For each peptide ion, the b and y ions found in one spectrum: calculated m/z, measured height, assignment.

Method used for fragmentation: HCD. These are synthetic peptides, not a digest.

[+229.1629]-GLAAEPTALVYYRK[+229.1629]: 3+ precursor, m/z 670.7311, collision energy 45
287.192:0.340 = b1
376.276:0.640 = y1
400.276:0.300 = b2
471.313:0.480 = b3
542.350:0.510 = b4
670.400:0.290 = y9^2
671.393:1.000 = b5
768.445:0.030 = b6
858.503:0.090 = y4
869.493:0.090 = b7
940.530:0.210 = b8
957.572:0.060 = y5
1053.614:0.090 = b9
1070.656:0.060 = y6
1141.693:0.070 = y7
1152.683:0.040 = b10
1339.794:0.160 = y9
1539.873:0.030 = y11

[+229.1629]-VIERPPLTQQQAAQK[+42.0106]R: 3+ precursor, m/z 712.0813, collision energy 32
175.119:0.960 = y1
329.239:0.500 = b1
345.224:0.110 = y2
364.237:0.410 = b4^2
442.323:0.250 = b2
473.283:0.100 = y3
517.832:0.080 = b7^2
544.320:0.250 = y4
568.355:0.180 = b8^2
571.365:0.300 = b3
615.357:0.470 = y5
632.385:0.350 = b9^2
696.414:0.460 = b10^2
704.389:1.000 = y12^2
727.466:0.190 = b4
743.416:0.430 = y6
760.443:0.790 = b11^2
782.439:0.380 = y13^2
795.962:0.620 = b12^2
831.480:0.680 = b13^2
846.961:0.180 = y14^2
871.474:0.300 = y7
895.510:0.630 = b14^2
903.503:0.700 = y15^2
980.562:0.470 = b15^2
999.533:0.230 = y8
1100.581:0.230 = y9
1407.770:0.280 = y12

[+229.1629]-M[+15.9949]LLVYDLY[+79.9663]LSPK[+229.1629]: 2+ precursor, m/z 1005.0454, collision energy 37
376.276:0.270 = y1
377.206:0.170 = b1
473.328:1.000 = y2
490.290:0.110 = b2
560.361:0.340 = y3
603.374:0.180 = b3
673.445:0.140 = y4
702.442:0.120 = b4
865.505:0.030 = b5
980.532:0.070 = b6
1093.616:0.030 = b7
1144.585:0.070 = y7
1307.649:0.090 = y8
1336.646:0.020 = b8
1406.717:0.050 = y9
1519.801:0.020 = y10